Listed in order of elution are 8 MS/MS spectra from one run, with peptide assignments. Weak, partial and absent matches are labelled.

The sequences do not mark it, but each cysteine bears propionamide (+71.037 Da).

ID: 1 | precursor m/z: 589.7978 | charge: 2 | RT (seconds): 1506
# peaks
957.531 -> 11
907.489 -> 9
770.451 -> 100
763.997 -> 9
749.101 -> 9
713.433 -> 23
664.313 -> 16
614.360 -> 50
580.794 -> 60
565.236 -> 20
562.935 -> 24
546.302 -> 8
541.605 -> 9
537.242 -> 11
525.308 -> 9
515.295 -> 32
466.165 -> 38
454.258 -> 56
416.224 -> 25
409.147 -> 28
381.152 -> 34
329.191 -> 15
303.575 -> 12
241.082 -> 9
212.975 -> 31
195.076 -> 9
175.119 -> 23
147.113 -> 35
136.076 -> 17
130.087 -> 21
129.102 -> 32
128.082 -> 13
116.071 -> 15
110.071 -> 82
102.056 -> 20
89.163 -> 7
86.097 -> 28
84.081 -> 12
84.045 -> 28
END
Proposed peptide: [Formyl]-QDHGVVVSGPR
Reliability: probable, 90%
Lower-ranked matches: nothing close
Ion assignments: 175.12 y_1 | 329.19 y_3 | 416.22 y_4 | 515.30 y_5 | 614.36 y_6 | 713.43 y_7 | 770.45 y_8 | 454.26 y_9++ | 409.15 b_3 | 466.17 b_4 | 565.24 b_5 | 664.31 b_6 | 381.15 a_3 | 537.24 a_5 | 580.79 parent-H2O++ | 84.05 imm(Q-NH3) | 110.07 imm(H)

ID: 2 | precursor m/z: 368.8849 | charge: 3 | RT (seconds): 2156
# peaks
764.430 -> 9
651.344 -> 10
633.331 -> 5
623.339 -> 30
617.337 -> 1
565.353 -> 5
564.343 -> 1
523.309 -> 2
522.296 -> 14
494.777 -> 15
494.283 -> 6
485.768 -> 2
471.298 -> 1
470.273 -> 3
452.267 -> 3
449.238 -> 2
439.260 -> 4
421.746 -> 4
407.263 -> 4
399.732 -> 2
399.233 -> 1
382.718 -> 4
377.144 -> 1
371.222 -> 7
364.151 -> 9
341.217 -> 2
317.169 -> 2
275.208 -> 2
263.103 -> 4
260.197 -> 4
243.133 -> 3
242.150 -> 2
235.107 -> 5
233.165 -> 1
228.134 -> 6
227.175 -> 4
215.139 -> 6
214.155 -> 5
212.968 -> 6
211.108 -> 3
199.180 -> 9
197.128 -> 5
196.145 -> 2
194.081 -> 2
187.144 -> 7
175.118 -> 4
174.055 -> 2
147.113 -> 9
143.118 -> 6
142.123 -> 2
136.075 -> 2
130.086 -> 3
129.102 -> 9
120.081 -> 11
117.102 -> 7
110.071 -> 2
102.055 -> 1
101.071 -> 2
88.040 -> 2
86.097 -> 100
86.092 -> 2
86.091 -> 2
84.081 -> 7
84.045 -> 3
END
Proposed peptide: VQILEGW[Trp->Kynurenin]KK
Reliability: probable, 90%
Lower-ranked matches: nothing close
Ion assignments: 147.11 y_1 | 275.21 y_2 | 651.34 y_5 | 764.43 y_6 | 382.72 y_6++ | 439.26 y_7++ | 228.13 b_2 | 341.22 b_3 | 129.10 y_1-H2O | 130.09 y_1-NH3 | 633.33 y_5-H2O | 317.17 y_5-H2O++ | 494.28 y_8-H2O++ | 494.78 y_8-NH3++ | 211.11 b_2-NH3 | 623.34 b_6-NH3 | 199.18 internal IL-CO | 214.16 internal QI-CO | 215.14 internal LE-CO | 227.18 internal IL | 242.15 internal QI | 243.13 internal LE | 377.14 internal EGW[Trp->Kynurenin] | 84.05 imm(E-H2O) | 84.08 imm(K-NH3) | 86.10 imm(L/I) | 101.07 imm(Q) | 102.06 imm(E)

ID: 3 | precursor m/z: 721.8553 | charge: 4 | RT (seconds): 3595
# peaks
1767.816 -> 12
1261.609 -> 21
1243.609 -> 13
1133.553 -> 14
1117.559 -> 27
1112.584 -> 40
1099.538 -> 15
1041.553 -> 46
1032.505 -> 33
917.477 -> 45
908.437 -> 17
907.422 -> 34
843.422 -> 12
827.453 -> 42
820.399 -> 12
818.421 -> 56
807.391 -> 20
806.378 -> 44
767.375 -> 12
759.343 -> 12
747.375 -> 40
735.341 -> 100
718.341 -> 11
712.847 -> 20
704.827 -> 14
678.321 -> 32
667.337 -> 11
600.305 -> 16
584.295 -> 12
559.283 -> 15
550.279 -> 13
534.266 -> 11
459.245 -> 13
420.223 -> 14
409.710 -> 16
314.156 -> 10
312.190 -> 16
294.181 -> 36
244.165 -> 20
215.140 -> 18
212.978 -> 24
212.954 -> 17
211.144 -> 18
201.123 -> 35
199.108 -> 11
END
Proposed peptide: SRQDLFAVDTQM[Oxidation]GTVTPLTAGGSGGSWK at M+1
Reliability: confident, 99%
Lower-ranked matches: nothing close
Ion assignments: 420.22 y_3 | 534.27 y_5 | 678.32 y_7 | 735.34 y_8 | 806.38 y_9 | 907.42 y_10 | 1117.56 y_12 | 559.28 y_12++ | 600.31 b_5 | 747.38 b_6 | 818.42 b_7 | 409.71 b_7++ | 917.48 b_8 | 459.25 b_8++ | 1032.51 b_9 | 1133.55 b_10 | 1261.61 b_11 | 704.83 b_12++ | 1099.54 y_12-H2O | 550.28 y_12-H2O++ | 1243.61 b_11-H2O | 199.11 internal TP | 201.12 internal TV | 211.14 internal PL | 215.14 internal LT | 294.18 internal TPL-H2O | 312.19 internal TPL

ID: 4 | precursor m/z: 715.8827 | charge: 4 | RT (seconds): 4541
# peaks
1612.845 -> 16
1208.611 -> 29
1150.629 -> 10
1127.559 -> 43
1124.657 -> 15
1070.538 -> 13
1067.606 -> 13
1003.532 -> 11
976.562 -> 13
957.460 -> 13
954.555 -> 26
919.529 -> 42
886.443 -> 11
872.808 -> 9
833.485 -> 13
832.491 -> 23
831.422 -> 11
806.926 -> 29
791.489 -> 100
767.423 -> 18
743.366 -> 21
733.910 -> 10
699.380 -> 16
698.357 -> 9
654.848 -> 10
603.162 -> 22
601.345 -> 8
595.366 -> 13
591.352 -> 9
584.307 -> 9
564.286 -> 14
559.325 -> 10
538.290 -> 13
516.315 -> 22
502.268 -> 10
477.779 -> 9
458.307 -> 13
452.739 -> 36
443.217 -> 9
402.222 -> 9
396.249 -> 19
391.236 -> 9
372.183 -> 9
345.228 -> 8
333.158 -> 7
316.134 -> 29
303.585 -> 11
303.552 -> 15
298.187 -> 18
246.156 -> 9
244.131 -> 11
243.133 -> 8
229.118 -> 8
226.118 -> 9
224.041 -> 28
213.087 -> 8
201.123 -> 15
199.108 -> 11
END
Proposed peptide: SGVPAM[Oxidation]PQLLHVPDFEGLYPVHLAVR at M+2
Reliability: probable, 85%
Lower-ranked matches: nothing close
Ion assignments: 345.23 y_3 | 458.31 y_4 | 595.37 y_5 | 298.19 y_5++ | 791.49 y_7 | 396.25 y_7++ | 954.56 y_8 | 477.78 y_8++ | 1124.66 y_10 | 1612.85 y_14 | 806.93 y_14++ | 538.29 y_14+++ | 1150.63 y_20++ | 767.42 y_20+++ | 244.13 b_3 | 226.12 b_3-H2O | 699.38 parent-CH4SO++++ | 316.13 internal PAM[Oxidation]

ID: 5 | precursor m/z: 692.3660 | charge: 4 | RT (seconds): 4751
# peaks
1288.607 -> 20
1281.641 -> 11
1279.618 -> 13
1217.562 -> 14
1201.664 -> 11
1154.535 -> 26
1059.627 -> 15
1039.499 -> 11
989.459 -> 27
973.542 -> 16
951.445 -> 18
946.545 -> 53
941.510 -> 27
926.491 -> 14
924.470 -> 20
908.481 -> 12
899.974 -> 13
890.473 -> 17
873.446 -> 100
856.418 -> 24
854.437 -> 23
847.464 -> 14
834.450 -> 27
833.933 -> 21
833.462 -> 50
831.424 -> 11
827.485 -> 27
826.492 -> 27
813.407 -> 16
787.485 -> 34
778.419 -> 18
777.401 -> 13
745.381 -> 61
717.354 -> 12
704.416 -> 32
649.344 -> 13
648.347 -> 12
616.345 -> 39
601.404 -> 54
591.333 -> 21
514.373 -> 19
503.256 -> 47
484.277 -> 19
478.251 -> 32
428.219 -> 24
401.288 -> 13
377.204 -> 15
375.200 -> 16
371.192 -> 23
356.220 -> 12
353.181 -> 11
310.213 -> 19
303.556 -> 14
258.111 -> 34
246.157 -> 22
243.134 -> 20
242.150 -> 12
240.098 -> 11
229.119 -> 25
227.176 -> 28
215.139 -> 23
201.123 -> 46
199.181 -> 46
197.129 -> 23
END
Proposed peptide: LLEQLQELGQEKEQLIQELQEAR at M+1
Reliability: possible, 60%
Lower-ranked matches: LLEQLQ[Deamidated]ELGQEKEQLIQELQEAR, unlikely, 20%
Ion assignments for the first candidate: 246.16 y_2 | 375.20 y_3 | 503.26 y_4 | 616.35 y_5 | 745.38 y_6 | 873.45 y_7 | 899.97 y_15++ | 227.18 b_2 | 356.22 b_3 | 484.28 b_4 | 833.93 b_14++ | 890.47 b_15++ | 856.42 y_7-NH3 | 428.22 y_7-H2O++ | 199.18 a_2 | 353.18 internal LEQ-H2O | 371.19 internal LEQ

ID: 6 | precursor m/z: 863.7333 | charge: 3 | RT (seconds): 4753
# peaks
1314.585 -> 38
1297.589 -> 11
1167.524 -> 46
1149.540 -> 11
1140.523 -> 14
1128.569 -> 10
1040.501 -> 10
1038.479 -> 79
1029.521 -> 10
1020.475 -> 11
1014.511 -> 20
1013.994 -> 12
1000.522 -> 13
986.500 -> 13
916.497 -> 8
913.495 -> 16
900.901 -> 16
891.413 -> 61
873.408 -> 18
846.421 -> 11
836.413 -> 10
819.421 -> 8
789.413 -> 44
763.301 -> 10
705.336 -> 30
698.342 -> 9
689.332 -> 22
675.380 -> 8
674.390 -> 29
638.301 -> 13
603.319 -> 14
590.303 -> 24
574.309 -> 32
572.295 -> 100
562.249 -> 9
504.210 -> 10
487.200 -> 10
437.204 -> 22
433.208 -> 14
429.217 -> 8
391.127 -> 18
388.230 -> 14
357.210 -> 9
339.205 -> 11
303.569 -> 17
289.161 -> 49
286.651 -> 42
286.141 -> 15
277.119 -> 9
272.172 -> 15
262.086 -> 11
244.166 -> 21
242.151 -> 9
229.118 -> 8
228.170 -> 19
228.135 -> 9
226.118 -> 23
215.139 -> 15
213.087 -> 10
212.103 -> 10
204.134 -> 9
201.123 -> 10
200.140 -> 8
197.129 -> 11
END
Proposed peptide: VKEFGIDPQNM[Oxidation]FEFW[Oxidation]DWVGGR
Reliability: possible, 40%
Lower-ranked matches: VKEFGIDPQNM[Oxidation]FEFWDW[Oxidation]VGGR, unlikely, 30%
Ion assignments for the first candidate: 289.16 y_3 | 388.23 y_4 | 574.31 y_5 | 689.33 y_6 | 891.41 y_7 | 1038.48 y_8 | 1167.52 y_9 | 1314.59 y_10 | 900.90 y_14++ | 228.17 b_2 | 357.21 b_3 | 674.39 b_6 | 789.41 b_7 | 1014.51 b_9 | 1128.57 b_10 | 638.30 b_11++ | 873.41 y_7-H2O | 437.20 y_7-H2O++ | 1020.48 y_8-H2O | 339.21 b_3-H2O | 201.12 internal ID-CO | 213.09 internal DP | 226.12 internal PQ | 229.12 internal ID | 262.09 internal NM[Oxidation] | 277.12 internal EF | 286.14 internal GID | 433.21 internal FGID | 487.20 internal PQNM[Oxidation]

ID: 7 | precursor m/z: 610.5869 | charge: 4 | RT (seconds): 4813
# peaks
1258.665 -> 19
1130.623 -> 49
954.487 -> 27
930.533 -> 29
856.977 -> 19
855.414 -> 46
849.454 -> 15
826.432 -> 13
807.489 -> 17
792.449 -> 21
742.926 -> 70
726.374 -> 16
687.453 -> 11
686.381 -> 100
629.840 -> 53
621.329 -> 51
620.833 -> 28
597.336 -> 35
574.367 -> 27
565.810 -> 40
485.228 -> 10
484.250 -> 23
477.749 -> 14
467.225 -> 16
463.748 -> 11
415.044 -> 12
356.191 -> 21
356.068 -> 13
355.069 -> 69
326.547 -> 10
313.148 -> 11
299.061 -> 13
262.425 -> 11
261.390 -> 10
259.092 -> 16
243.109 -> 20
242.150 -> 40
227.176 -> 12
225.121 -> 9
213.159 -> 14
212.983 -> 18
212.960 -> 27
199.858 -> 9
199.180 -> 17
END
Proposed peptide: LQGGQIEEVILQAENELSLARK at M+1
Reliability: confident, 99%
Lower-ranked matches: nothing close
Ion assignments: 574.37 y_5 | 687.45 y_6 | 930.53 y_8 | 1130.62 y_10 | 565.81 y_10++ | 1258.67 y_11 | 629.84 y_11++ | 686.38 y_12++ | 742.93 y_13++ | 792.45 y_14++ | 856.98 y_15++ | 242.15 b_2 | 356.19 b_4 | 484.25 b_5 | 597.34 b_6 | 726.37 b_7 | 855.41 b_8 | 954.49 b_9 | 620.83 y_11-H2O++ | 621.33 y_11-NH3++ | 225.12 b_2-NH3 | 467.23 b_5-NH3 | 199.18 internal IL-CO | 213.16 internal VI | 227.18 internal IL | 243.11 internal QGG | 259.09 internal EE

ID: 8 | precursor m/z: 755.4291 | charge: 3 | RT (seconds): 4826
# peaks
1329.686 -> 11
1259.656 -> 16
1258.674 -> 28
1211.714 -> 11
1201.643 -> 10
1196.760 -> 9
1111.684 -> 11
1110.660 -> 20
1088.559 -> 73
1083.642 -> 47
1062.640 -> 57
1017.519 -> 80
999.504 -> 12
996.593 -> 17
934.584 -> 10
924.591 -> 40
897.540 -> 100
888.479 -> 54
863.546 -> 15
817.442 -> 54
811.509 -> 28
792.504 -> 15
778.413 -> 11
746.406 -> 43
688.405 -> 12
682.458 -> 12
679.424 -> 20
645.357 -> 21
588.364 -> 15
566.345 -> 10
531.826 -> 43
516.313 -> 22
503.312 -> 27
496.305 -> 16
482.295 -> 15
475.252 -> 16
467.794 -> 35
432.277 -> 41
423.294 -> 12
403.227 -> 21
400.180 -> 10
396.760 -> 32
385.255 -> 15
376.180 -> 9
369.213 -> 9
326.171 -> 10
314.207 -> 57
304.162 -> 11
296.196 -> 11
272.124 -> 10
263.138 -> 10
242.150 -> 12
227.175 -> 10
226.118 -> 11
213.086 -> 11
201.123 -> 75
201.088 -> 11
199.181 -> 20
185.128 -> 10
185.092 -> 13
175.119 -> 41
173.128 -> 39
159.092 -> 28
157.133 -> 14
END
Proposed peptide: LRAPGALLAAAGLAEAATEIVER at M+1
Reliability: confident, 99%
Lower-ranked matches: nothing close
Ion assignments: 175.12 y_1 | 304.16 y_2 | 403.23 y_3 | 516.31 y_4 | 645.36 y_5 | 746.41 y_6 | 817.44 y_7 | 888.48 y_8 | 1017.52 y_9 | 1088.56 y_10 | 1201.64 y_11 | 1258.67 y_12 | 1329.69 y_13 | 566.35 b_6 | 679.42 b_7 | 792.50 b_8 | 396.76 b_8++ | 863.55 b_9 | 432.28 b_9++ | 934.58 b_10 | 467.79 b_10++ | 503.31 b_11++ | 1062.64 b_12 | 531.83 b_12++ | 588.36 b_13++ | 688.41 b_15++ | 999.50 y_9-H2O | 157.13 internal AL-CO | 185.13 internal AL | 199.18 internal LL-CO | 201.09 internal AE | 226.12 internal APG | 227.18 internal LL | 242.15 internal GAL | 272.12 internal AEA

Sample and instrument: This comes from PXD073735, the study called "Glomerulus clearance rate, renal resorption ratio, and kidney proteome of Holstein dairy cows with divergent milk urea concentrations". The sample was prepared from Bos taurus. The study asks why Holstein dairy cows with high milk urea concentrations have lower renal clearance of urea, uric acid and creatinine. It compares renal clearance and the kidney cortex and medulla proteome of 9 high-milk-urea cows with 9 low-milk-urea cows kept on the same diet. Sample details: strain: German Holstein; material: kidney cortex and medulla; medium: total mixed ration, 15% crude protein. Peptides were produced with trypsin as the protease. Note that the instrument was Q Exactive HF.